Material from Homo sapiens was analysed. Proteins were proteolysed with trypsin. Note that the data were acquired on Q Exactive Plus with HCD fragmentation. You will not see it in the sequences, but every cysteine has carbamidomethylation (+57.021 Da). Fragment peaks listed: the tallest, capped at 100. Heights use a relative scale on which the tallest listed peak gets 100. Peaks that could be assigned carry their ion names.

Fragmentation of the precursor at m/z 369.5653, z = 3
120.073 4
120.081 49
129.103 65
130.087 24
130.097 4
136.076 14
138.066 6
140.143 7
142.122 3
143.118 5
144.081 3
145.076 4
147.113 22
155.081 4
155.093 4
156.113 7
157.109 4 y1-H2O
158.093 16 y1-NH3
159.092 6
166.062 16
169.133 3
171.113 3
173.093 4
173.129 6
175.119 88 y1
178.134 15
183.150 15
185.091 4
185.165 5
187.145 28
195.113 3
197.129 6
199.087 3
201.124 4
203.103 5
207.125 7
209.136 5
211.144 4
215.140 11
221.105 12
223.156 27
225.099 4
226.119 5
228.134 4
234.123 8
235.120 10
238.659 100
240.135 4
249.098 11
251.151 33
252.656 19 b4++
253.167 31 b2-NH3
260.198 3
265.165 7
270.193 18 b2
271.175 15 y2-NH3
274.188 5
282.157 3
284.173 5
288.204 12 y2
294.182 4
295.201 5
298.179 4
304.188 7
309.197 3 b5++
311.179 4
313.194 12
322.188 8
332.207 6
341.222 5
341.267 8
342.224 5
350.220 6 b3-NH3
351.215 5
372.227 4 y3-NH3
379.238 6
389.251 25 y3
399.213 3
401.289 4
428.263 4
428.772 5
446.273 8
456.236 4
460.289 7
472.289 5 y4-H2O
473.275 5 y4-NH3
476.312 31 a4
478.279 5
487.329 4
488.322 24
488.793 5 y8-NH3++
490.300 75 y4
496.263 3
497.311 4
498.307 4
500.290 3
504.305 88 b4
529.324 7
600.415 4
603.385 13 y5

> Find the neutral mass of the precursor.
1105.674 Da. Working: subtract the proton mass 1.00728 from the m/z, then multiply by 3.

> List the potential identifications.
IRPHITTLR [0.99]

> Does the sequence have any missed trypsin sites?
No missed sites.